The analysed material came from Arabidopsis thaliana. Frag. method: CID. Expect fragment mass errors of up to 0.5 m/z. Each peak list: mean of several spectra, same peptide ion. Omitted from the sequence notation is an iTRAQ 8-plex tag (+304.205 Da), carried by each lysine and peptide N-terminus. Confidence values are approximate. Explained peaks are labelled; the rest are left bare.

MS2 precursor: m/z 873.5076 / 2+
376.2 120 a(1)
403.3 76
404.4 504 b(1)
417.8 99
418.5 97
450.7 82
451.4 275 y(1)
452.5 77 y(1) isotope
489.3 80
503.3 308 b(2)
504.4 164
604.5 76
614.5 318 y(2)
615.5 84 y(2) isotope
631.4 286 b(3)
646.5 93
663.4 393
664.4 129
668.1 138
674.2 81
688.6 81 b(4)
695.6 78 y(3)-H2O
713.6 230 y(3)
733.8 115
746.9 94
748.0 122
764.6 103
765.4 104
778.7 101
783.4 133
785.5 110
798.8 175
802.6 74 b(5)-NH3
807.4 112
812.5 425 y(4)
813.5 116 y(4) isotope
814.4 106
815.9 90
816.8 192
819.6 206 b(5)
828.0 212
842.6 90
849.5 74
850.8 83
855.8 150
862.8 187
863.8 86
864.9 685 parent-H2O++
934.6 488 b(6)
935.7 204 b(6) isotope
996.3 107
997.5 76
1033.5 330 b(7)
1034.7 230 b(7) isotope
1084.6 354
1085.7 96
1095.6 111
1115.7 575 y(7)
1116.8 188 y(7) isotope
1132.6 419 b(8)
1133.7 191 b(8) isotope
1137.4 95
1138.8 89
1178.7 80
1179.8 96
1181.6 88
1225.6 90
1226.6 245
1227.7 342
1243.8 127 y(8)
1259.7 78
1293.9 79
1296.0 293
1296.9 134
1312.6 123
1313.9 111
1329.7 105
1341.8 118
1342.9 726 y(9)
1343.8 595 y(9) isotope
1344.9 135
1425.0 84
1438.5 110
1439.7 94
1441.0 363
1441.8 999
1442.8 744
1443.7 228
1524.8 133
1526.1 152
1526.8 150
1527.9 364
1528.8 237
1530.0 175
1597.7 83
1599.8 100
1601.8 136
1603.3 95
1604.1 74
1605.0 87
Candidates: {"VVQGMDVVYK": "99%"}
Molecular formula: C65[13C]14H132N18[15N]2O21S
Theoretical neutral mass: 1745.0007 Da
Backbone bonds with an ion: 9 of 9
Protein match: Peptidyl-prolyl cis-trans isomerase CYP19-4 (CYP19-4, Q8LDP4)
Protein positions: 167-176
Organism: Arabidopsis thaliana